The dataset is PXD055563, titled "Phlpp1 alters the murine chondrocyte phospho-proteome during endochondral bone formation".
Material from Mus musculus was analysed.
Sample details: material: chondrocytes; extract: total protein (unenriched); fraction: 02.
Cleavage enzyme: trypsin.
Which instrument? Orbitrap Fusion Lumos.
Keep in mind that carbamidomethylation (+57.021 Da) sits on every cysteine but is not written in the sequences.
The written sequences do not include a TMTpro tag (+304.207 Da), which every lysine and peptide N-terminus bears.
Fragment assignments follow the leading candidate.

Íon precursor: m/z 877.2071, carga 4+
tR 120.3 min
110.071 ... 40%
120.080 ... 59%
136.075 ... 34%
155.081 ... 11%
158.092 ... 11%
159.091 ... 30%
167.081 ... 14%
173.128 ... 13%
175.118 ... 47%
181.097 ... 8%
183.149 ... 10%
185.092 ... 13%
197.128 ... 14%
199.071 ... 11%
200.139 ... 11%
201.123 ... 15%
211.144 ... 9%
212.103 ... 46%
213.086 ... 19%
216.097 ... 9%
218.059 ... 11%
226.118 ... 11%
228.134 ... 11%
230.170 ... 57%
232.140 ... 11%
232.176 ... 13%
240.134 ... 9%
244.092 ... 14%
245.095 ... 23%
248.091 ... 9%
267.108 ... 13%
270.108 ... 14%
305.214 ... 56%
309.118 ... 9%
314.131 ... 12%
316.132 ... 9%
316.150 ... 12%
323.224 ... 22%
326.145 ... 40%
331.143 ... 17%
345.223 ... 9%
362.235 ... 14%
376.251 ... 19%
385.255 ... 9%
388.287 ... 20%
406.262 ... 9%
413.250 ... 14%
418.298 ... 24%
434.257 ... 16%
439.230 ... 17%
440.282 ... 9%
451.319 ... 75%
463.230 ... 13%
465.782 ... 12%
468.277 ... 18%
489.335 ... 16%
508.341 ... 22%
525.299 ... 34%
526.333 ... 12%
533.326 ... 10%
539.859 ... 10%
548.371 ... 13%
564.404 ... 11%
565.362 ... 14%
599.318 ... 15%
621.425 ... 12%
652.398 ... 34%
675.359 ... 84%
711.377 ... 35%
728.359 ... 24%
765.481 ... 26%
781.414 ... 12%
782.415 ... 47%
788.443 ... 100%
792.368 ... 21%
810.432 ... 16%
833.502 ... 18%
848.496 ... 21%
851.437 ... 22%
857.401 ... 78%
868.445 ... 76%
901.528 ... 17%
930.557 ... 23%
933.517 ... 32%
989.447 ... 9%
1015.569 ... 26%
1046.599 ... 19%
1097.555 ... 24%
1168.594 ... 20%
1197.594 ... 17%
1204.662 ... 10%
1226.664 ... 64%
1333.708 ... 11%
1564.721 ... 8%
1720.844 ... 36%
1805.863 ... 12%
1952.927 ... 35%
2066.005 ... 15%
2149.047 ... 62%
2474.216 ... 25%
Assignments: y1 +R (175.118) | y2 +G (232.140) | y3 +I (345.223) | y6 +GCI (675.359) | y7 +I (788.443) | y8 +L (901.528) | y9 +N (1015.569) | y11 +PN (1226.664) | b1 +G (362.235) | b2 +Y (525.299) | b3 +W (711.377) | b4 +A (782.415) | b7 +SLD (1097.555) | b8 +A (1168.594) | b15 (1952.927) | b16 +L (2066.005) | y1-NH3 (158.092) | b5-H2O (851.437) | b14-H2O (1805.863) | b17-H2O (2149.047) | b20-NH3 (2474.216) | internal SLD (316.150) | internal PNN (326.145) | internal IGC (331.143) | internal IPNN (439.230) | Imm-H (110.071) | Imm-Y (136.075) | Imm-W (159.091) | whole tag (305.214)
Assignment: GYWASLDASTQTTHELTIPNNLIGCIIGR
Probability: 0.99
Mods: only the fixed ones
Elemental formula: C148[13C]7H246N40[15N]2O48S
Calculated mass: 3504.7996 Da
Explained intensity: 41%
Observed mass: 3504.799 Da